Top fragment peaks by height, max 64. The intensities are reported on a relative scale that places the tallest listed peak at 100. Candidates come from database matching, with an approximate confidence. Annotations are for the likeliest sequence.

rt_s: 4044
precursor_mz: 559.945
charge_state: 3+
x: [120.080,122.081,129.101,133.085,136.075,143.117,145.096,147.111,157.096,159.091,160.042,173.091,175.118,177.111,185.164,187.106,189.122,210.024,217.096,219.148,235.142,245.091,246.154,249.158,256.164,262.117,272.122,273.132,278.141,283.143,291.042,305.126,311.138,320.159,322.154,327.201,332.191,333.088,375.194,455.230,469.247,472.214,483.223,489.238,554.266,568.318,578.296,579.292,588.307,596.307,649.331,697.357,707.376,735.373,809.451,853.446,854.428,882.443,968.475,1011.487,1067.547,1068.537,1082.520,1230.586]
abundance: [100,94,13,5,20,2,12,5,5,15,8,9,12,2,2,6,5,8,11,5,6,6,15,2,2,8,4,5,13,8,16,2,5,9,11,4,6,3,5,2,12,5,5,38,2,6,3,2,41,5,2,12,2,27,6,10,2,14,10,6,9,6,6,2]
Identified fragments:
  120.080 immonium F
  588.307 y5
  489.238 y4
  735.373 y6
  136.075 immonium Y
  246.154 y2
  882.443 y7
  145.096 a2
  175.118 y1
  320.159 b3
  173.091 b2
  283.143 int. FY-CO
  1082.520 y9
  1011.487 y8
  483.223 b4
  596.307 b5
  311.138 int. FY
  472.214 y4-NH3
  375.194 y3
  578.296 b5-H2O
  649.331 b6-H2O
  554.266 precursor-NH3³⁺
Ranking:
1. TAFYLAEFFVNEAR (near certain)
Mods: none | Explained intensity: 49% | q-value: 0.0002 | Species: Homo sapiens | Measured neutral mass: 1676.813 Da | Stretches of unproven order: T1-A2

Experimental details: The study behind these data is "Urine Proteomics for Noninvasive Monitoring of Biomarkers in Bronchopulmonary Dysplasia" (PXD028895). The sample under study is from Homo sapiens. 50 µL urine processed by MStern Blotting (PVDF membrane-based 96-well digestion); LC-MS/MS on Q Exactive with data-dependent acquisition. Conditions of this sample: material: urine; time: within 72 hours of birth; extract: MStern Blotting tryptic digest. Proteolytic enzyme: trypsin. The spectra come from Q Exactive, and fragmentation was by HCD.